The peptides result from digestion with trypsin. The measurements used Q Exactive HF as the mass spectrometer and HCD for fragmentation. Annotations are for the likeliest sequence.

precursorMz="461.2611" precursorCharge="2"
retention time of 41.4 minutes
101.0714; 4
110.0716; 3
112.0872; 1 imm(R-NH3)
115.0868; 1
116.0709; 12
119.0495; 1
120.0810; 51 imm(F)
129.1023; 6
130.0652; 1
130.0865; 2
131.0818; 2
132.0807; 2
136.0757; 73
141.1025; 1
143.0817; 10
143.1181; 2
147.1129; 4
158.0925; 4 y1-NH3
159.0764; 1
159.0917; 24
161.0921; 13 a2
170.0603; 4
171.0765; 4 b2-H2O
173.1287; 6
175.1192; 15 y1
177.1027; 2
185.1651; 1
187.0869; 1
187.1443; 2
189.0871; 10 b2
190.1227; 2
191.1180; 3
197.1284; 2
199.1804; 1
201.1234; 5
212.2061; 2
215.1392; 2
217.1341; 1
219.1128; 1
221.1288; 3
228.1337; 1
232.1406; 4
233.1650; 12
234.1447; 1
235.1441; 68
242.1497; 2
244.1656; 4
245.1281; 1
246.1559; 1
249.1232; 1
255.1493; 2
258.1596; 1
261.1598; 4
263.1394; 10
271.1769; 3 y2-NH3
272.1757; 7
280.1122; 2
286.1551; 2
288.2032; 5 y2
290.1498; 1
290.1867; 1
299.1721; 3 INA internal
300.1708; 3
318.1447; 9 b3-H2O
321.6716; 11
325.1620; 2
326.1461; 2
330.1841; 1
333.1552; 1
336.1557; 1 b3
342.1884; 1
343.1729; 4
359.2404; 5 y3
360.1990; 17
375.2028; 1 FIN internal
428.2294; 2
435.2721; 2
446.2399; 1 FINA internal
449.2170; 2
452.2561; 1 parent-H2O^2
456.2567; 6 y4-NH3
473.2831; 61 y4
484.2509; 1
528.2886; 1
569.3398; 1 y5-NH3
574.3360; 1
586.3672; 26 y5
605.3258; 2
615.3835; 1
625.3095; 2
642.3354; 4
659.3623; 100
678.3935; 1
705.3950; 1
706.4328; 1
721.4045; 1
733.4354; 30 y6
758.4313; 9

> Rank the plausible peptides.
STFINALR
Conf.: very high, 99%
Another precursor seems to contribute: YVWLQGR (2+), giving y2 232.1406, b2 263.1394, y3 360.1990, b3 449.2170, y5 659.3623, y6 758.4313